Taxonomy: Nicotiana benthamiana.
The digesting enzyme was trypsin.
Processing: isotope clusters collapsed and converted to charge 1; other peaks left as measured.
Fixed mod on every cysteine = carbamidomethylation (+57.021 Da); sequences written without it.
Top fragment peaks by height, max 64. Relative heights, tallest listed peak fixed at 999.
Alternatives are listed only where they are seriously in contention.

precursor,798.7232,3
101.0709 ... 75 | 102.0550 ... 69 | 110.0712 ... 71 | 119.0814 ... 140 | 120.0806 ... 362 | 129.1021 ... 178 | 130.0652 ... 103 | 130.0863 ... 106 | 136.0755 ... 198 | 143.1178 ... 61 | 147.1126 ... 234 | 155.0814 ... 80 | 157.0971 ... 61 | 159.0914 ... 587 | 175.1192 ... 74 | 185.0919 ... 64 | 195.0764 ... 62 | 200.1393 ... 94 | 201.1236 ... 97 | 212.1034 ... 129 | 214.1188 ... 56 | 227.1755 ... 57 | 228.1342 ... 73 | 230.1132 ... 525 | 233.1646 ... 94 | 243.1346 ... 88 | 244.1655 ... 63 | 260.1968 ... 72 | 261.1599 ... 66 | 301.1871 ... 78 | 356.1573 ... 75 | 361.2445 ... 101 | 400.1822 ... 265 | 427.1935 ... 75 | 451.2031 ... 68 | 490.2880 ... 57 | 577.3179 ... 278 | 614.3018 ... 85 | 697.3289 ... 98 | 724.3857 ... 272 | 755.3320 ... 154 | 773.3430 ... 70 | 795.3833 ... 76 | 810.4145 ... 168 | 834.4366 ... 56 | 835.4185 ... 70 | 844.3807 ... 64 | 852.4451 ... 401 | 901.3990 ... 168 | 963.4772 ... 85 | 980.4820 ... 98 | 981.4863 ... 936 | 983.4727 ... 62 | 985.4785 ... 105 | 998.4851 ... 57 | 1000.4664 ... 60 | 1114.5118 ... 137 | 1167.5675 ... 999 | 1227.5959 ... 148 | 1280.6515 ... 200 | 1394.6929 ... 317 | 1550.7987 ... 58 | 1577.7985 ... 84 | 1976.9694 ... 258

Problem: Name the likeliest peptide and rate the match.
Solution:
  TQSTPSGNAGVNLWEQFSETLK, probability 99%

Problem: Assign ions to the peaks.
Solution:
Imm-Q 101.07
Imm-E 102.06
Imm-F 120.08
y1-H2O 129.10
y1-NH3 130.09
y1 147.11
int. GV 157.10
Imm-W 159.09
int. PS 185.09
int. NL-CO 200.14
b2-H2O 212.10
int. VN 214.12
int. NL 228.13
b2 230.11
y2 260.20
int. PSGN 356.16
y3 361.24
b4-H2O 400.18
int. PSGNA 427.19
y4 490.29
y5 577.32
y6 724.39
b8-H2O 755.33
b8 773.34
y7-H2O 834.44
y7-NH3 835.42
b9 844.38
y7 852.45
b10 901.40
y8-H2O 963.48
y18-NH3 2+ 980.48
y8 981.49
b11 1000.47
b12 1114.51
y9 1167.57
b13 1227.60
y10 1280.65
y11 1394.69
y18 1976.97

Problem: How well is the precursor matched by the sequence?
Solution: The theoretical m/z is 798.7239, which gives an error of -0.9 ppm.

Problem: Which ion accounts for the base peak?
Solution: The ion observed at m/z 1167.5675 is y9. It represents the last 9 residues (WEQFSETLK), charge 1+.